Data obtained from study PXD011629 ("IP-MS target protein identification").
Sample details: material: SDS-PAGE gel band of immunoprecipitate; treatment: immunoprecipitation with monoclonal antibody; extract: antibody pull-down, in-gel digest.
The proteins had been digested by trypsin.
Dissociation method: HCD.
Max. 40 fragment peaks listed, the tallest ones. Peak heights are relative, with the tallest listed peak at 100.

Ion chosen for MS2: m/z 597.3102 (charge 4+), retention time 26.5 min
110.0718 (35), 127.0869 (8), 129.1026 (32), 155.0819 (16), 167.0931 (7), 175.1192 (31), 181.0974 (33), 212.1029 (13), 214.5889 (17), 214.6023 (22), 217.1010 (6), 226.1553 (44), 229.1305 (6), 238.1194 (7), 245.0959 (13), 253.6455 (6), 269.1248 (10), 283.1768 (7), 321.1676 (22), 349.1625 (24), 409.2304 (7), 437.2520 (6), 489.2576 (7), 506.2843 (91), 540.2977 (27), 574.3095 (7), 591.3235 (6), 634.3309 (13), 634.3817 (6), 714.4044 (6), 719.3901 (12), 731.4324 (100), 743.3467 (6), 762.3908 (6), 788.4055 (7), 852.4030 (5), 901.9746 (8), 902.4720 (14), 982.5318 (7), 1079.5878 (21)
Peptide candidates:
- M[+15.9949]PGGPKPGGGPGLSTPGGHPKPPHR	99%
PTMs: oxidation on M1
Monoisotopic mass: 2385.2124 Da
Mass error: -0.3 ppm
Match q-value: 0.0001
Source protein: Splicing factor, proline- and glutamine-rich (SFPQ, P23246)
Matched peaks:
m/z 175.1192: y1
m/z 409.2304: y3
m/z 506.2843: y4
m/z 253.6455: y4++
m/z 634.3817: y5
m/z 731.4324: y6
m/z 982.5318: y9
m/z 1079.5878: y10
m/z 540.2977: y10++
m/z 634.3309: y12++
m/z 719.3901: y14++
m/z 901.9746: y19++
m/z 245.0959: b2
m/z 852.4030: b10
m/z 489.2576: y4-NH3
m/z 714.4044: y6-NH3
m/z 181.0974: b2-CH4SO
m/z 238.1194: b3-CH4SO
m/z 788.4055: b10-CH4SO
m/z 217.1010: a2
m/z 127.0869: internal-PG-CO
m/z 155.0819: internal-PG
m/z 212.1029: internal-PGG
m/z 226.1553: internal-PK
m/z 269.1248: internal-PGGG
m/z 283.1768: internal-GPK
m/z 349.1625: internal-PGGH
m/z 437.2520: internal-PGGPK
m/z 574.3095: internal-PGGHPK
m/z 110.0718: imm(H)
m/z 902.4720: y19++ isotope